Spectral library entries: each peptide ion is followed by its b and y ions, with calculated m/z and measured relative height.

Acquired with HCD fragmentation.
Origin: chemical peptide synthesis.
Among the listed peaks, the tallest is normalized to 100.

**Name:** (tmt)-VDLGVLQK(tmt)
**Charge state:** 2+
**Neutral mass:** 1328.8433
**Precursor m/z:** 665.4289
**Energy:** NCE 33
M/Z,Int.,Annotation
329.239,37,b1
376.276,96,y1
444.266,100,b2
504.334,31,y2
557.350,25,b3
614.371,19,b4
617.418,37,y3
713.440,31,b5
716.487,8,y4
773.508,44,y5
826.524,19,b6
886.592,48,y6
954.582,13,b7
1001.619,33,y7

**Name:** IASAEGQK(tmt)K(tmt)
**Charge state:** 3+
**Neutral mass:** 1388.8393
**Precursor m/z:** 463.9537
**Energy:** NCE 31
M/Z,Int.,Annotation
185.128,15,b2
272.160,3,b3
367.270,7,y2 2+
376.276,9,y1
431.300,5,y3 2+
459.810,37,y4 2+
524.332,31,y5 2+
559.850,21,y6 2+
603.366,100,y7 2+
638.885,46,y8 2+

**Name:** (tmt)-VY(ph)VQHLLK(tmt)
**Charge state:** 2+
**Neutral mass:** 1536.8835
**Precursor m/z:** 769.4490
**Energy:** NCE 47
M/Z,Int.,Annotation
329.239,100,b1
376.276,84,y1
489.360,68,y2
572.268,90,b2
602.444,41,y3
671.337,43,b3
739.503,19,y4
799.395,62,b4
867.561,5,y5
936.454,18,b5
1049.538,4,b6

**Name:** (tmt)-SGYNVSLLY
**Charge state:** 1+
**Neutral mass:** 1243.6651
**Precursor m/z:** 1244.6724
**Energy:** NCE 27
M/Z,Int.,Annotation
317.202,4,b1
374.224,3,b2
537.287,12,b3
651.330,32,b4
750.398,55,b5
837.430,57,b6
950.514,86,b7
1063.599,100,b8